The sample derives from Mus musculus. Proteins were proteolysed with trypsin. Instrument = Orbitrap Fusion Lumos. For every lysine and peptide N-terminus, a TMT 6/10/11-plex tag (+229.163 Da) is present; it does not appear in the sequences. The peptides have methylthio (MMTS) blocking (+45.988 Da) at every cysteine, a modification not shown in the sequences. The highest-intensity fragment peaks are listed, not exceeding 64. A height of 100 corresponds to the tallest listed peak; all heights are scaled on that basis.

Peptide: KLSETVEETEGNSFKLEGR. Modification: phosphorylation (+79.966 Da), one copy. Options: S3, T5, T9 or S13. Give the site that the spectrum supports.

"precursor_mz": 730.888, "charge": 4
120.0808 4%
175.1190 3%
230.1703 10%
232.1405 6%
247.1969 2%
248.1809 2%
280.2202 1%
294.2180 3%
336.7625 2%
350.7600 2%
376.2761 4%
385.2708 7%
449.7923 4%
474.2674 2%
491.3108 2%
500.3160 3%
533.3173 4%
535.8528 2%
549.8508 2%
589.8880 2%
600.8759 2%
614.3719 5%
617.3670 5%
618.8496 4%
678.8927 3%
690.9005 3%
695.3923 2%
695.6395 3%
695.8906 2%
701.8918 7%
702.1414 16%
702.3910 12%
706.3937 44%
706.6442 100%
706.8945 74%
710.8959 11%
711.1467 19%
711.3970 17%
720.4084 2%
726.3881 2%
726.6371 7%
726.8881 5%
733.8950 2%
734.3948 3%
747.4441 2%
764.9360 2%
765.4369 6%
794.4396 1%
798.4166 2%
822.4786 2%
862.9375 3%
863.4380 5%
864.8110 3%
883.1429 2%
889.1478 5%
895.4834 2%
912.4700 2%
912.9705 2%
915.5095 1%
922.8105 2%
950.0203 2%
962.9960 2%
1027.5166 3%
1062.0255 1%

For y15^2+ at 962.9960 and y16^2+ at 1027.5166, S3 gives a match and placement on T5 gives none. For y11^2+ at 733.8950, y12^2+ at 798.4166 and y16^2+ at 1027.5166, S3 gives a match and placement on T9 gives none. It is S3, and not S13, that fits y7^2+ at 533.3173, y9^2+ at 618.8496 and y13^2+ at 862.9375. KLS(ph)ETVEETEGNSFKLEGR, with S3 as the site.

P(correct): 99%
Fragment ions: y1 (175.1190), y2 (232.1405), y4 (474.2674), y7^2+ (533.3173), y9^2+ (618.8496), y11^2+ (733.8950), y12^2+ (798.4166), y13^2+ (862.9375), y14^2+ (912.4700), y15^2+ (962.9960), y16^2+ (1027.5166), b1^2+ (294.2180), b2^2+ (350.7600), y17-98^2+ (1062.0255), b3-98^2+ (385.2708), b4-98^2+ (449.7923), b5-98^2+ (500.3160), b6-98^2+ (549.8508), b7-98^2+ (614.3719), b8-98^2+ (678.8927), precursor-98^4+ (706.3937), precursor-18^4+ (726.3881), precursor-17^4+ (726.6371), imm F (120.0808), intact tag (230.1703), precursor-98^4+ 13C (706.6442), precursor-98^4+ 13C2 (706.8945), precursor-17^4+ 13C (726.8881), y11^2+ 13C (734.3948), y13^2+ 13C (863.4380), y14^2+ 13C (912.9705)